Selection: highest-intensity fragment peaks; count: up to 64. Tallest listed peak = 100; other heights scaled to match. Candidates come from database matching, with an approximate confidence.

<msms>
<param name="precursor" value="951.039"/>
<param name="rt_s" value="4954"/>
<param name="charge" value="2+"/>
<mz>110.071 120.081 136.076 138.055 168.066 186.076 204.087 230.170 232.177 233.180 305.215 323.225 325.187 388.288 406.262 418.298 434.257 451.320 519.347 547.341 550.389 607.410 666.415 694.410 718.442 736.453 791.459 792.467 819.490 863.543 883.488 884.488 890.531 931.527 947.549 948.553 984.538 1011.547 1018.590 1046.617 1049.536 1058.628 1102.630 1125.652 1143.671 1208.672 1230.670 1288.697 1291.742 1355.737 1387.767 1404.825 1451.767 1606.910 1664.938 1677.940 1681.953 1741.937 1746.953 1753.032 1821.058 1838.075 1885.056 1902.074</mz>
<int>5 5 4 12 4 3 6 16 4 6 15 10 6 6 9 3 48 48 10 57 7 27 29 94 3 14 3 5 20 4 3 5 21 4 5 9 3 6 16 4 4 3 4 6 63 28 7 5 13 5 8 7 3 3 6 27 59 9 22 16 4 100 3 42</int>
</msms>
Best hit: (tmtpro)-ELFPVQM(ox)EGVK(tmtpro)
Certainty: 0.99
PTMs: a TMTpro tag on the N-terminus, oxidation on M7 and a TMTpro tag on K11
Calculated mass: 1900.0625 Da
Bonds covered: 10 of 10
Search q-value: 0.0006
Protein's organism: Rattus norvegicus
What each peak is: {"451.320": "y1", "550.389": "y2", "607.410": "y3", "736.453": "y4", "883.488": "y5", "1011.547": "y6", "434.257": "b1", "547.341": "b2", "694.410": "b3", "791.459": "b4", "890.531": "b5", "1018.590": "b6", "718.442": "y4-H2O", "819.490": "y5-CH4SO", "947.549": "y6-CH4SO", "1046.617": "y7-CH4SO", "1143.671": "y8-CH4SO", "1230.670": "b8-CH4SO", "406.262": "a1", "519.347": "a2", "666.415": "a3", "325.187": "int(PVQ)", "120.081": "imm. F", "305.215": "cleaved tag"}

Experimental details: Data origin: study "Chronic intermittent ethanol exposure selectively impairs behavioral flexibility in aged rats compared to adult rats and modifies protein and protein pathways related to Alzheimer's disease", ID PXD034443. Sample source (organism): Rattus norvegicus. Conditions of this sample: material: hippocampus; time: young adult (8 weeks old at start); tmt mix: ethanol gavage and water gavage rats; fraction: 4. Protease for the digest: trypsin. The peptides were measured on Q Exactive HF.